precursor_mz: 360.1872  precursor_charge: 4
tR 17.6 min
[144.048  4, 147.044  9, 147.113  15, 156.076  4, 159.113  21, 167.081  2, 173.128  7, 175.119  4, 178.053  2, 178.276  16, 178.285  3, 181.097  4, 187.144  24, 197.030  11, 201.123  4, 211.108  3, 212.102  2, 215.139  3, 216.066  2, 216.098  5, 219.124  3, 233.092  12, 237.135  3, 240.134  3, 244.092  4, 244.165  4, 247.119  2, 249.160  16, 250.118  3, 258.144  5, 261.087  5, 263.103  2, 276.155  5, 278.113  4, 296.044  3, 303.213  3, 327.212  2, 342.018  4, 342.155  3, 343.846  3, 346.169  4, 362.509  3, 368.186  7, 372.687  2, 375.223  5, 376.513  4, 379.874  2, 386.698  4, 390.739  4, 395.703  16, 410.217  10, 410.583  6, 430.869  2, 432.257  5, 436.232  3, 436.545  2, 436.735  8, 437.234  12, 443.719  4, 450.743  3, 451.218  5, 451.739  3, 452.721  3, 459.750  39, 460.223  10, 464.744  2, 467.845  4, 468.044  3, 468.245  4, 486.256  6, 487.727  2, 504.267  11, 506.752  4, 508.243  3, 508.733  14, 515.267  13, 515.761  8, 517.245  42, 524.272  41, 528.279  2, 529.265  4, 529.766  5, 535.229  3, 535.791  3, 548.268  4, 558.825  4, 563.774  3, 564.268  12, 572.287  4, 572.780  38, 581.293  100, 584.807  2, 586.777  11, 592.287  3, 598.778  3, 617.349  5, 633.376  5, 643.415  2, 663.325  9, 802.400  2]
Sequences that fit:
1) LYNEVRAC[+57.0215]REK: very strong, 99%
PTMs: carbamidomethylation on C8; Calculated monoisotopic mass: 1436.7194 Da; Precursor error: +0.2 ppm; Explained intensity: 38%; Residues the ladder does not order: L1-Y2
Peaks accounted for:
y1: 147.113
NE-CO internal: 216.098
NE internal: 244.092
a2: 249.160
YN-CO internal: 250.118
y2-H2O: 258.144
y2: 276.155
YN internal: 278.113
VRA internal: 327.212
y6 2+: 410.217
y3: 432.257
y7-H2O 2+: 450.743
y7 2+: 459.750
y8-H2O 2+: 515.267
y8-NH3 2+: 515.761
y8 2+: 524.272
y9-H2O 2+: 572.287
y9 2+: 581.293
y4: 592.287
y5: 663.325
y6-NH3: 802.400

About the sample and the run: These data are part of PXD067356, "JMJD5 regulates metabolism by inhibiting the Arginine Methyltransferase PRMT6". Species in the dataset: Homo sapiens and Mus musculus. Experimental condition: genotype: JMJD5 wild type. The digest was prepared with trypsin. The measurements used Orbitrap Fusion Lumos as the mass spectrometer and HCD for fragmentation.